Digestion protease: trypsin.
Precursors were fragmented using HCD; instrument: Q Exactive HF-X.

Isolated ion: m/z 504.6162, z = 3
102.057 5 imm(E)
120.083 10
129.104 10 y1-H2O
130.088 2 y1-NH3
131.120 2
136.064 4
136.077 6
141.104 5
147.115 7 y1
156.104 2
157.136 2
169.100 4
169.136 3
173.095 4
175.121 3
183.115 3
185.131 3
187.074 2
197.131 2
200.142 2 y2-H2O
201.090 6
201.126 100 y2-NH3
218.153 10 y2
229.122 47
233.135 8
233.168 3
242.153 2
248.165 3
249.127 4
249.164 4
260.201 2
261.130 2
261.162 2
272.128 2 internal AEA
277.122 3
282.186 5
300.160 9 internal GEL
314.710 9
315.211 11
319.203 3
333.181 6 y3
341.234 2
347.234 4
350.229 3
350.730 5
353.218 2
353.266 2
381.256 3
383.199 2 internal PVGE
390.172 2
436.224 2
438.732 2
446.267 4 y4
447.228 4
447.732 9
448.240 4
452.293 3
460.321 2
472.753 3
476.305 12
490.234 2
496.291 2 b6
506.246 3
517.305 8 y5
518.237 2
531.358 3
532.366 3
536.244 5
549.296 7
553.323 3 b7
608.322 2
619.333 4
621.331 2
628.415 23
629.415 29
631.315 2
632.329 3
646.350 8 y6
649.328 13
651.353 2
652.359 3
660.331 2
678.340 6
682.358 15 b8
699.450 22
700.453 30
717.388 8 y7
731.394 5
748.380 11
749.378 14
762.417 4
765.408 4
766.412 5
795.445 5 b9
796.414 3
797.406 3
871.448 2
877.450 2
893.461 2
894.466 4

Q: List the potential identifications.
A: GGGKPVGELAEAIDAK (prob. 99%)